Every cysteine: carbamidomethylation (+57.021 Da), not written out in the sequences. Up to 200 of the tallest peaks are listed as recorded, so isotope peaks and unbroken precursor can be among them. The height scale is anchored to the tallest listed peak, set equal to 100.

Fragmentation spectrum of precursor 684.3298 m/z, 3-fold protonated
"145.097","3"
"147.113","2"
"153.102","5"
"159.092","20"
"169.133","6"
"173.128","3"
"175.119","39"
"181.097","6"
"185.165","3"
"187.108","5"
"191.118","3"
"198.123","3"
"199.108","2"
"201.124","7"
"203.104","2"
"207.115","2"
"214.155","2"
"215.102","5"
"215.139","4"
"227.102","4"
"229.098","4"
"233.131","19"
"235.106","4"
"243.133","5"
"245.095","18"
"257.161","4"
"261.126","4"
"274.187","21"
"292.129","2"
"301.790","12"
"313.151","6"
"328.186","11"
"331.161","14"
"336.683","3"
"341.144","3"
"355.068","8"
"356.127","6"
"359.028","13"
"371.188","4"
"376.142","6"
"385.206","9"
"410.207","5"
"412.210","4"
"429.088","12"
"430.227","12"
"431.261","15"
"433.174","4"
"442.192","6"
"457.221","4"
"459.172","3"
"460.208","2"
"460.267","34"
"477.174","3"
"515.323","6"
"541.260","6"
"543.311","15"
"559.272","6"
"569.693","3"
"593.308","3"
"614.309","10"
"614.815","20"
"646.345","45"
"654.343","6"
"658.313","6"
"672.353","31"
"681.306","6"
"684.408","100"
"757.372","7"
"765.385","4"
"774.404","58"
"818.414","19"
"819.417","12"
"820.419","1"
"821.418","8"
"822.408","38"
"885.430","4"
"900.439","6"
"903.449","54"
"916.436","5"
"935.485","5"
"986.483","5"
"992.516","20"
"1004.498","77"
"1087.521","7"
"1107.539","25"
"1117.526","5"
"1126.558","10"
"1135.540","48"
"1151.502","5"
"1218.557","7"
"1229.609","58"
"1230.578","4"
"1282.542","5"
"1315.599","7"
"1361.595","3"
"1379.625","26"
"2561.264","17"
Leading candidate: SKDVIEPM[Oxidation]MTEQWWVR (very high, 98%)
Modifications: oxidation on M8 | Calculated mass: 2049.9652 Da | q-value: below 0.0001 | Protein: Valine--tRNA ligase, mitochondrial (SMACR_05409, A0A8S8ZMW2) | Organism: Sordaria macrospora | Measured neutral mass: 2049.968 Da | Residues whose order the peaks leave open: S1-D3
Peak assignments:
175.119 y1
274.187 y2
460.267 y3
646.345 y4
774.404 y5
903.449 y6
1004.498 y7
1135.540 y8
1379.625 y10
331.161 b3
430.227 b4
543.311 b5
672.353 b6
336.683 b6^2
385.206 b7^2
916.436 b8
257.161 y2-17
757.372 y5-17
885.430 y6-18
986.483 y7-18
1117.526 y8-18
559.272 y8-18^2
1361.595 y10-18
681.306 y10-18^2
198.123 b2-18
199.108 b2-17
313.151 b3-18
654.343 b6-18
187.108 int(DV-28)
215.102 int(DV)
215.139 int(IE-28)
227.102 int(EP)
243.133 int(IE)
245.095 int(PM[Oxidation])
328.186 int(DVI)
159.092 imm W

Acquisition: The sample comes from Sordaria macrospora. Sample details: strain: R19027 (wild type); genotype: wild type; genome: PRJNA391581; material: mycelium; time: 7 days; medium: BMM liquid medium; method: trypsin digestion, pH 8. Peptides were generated by digestion with trypsin.